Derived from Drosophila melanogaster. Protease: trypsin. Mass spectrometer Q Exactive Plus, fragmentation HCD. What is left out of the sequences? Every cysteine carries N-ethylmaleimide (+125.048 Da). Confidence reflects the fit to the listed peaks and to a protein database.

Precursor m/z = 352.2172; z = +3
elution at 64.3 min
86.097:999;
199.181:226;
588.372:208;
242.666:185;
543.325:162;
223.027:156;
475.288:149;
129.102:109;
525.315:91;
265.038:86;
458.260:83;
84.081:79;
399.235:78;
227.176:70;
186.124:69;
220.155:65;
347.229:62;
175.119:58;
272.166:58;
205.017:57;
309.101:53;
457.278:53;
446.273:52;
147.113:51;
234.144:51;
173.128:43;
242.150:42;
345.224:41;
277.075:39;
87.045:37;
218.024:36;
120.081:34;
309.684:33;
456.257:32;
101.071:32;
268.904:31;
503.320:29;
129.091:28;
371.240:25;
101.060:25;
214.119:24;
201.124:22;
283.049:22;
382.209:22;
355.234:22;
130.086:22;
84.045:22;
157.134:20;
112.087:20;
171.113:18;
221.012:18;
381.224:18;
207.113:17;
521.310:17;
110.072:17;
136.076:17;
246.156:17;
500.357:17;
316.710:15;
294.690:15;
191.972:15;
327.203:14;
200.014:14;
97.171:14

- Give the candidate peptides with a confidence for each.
  GKNVLPTVAR (prob. 99%)

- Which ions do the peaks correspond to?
  175.119: y1
246.156: y2
345.224: y3
446.273: y4
543.325: y5
272.166: y5²⁺
186.124: b2
399.235: b4
525.315: y5-H2O
381.224: b4-H2O
382.209: b4-NH3
371.240: a4
327.203: NVL internal
84.081: imm K-NH3
86.097: imm L/I
112.087: imm R-NH3

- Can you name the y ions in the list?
  y1, y2, y3, y4 and y5.